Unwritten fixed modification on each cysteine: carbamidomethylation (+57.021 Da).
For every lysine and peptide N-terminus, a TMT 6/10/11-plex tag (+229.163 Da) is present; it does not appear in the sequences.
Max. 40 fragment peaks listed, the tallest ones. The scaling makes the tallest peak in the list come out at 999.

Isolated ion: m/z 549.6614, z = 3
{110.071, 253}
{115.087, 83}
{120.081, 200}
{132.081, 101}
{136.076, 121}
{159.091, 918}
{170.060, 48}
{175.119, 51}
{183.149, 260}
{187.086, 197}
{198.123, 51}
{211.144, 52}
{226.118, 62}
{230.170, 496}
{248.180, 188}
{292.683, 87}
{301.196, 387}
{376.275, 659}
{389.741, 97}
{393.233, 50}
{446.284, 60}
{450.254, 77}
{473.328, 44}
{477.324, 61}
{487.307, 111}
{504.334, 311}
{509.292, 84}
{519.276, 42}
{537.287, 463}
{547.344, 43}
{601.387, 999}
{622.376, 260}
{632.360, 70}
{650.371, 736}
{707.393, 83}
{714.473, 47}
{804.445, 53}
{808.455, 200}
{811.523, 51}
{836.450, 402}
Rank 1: YGSLWPLPQK
Match probability: 99%
Mods: only the fixed ones
Theoretical neutral mass: 1645.9598 Da
Share of listed intensity explained: 82%
Cleavages seen: 9 of 9
From protein: Beta-hexosaminidase (HEXB, A0A669ESP4)
Organism: Oreochromis niloticus
Measured neutral mass: 1645.962 Da
Residues whose order the peaks leave open: none
Marked peaks: 376.275 y1, 504.334 y2, 601.387 y3, 301.196 y3(2+), 714.473 y4, 811.523 y5, 393.233 b1, 450.254 b2, 537.287 b3, 650.371 b4, 836.450 b5, 487.307 y2-NH3, 292.683 y3-NH3(2+), 519.276 b3-H2O, 632.360 b4-H2O, 509.292 a3, 622.376 a4, 808.455 a5, 183.149 internal-PL-CO, 198.123 internal-PQ-CO, 211.144 internal-PL, 226.118 internal-PQ, 136.076 Imm-Y, 159.091 Imm-W, 230.170 whole tag

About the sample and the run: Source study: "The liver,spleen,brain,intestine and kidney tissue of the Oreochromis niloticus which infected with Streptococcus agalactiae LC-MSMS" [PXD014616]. The sample was prepared from Oreochromis niloticus niloticus. Nile tilapia were infected with a virulent Streptococcus agalactiae strain (HN016) or its attenuated passage-derived strain (YM001), alongside uninfected controls, to study how the pathogen causes acute meningitis. Host tissues were analysed by TMT-labelled quantitative proteomics with high-pH peptide fractionation. Tissue lysis in urea/SDS, reduction, alkylation, trypsin digestion, TMT labelling, pooling, high-pH reversed-phase fractionation, then nanoLC C18 with Q Exactive MS/MS (m/z 350-1300). Sample conditions: fraction: 10. Proteins were subjected to digestion with trypsin. Which instrument and fragmentation? Q Exactive and HCD.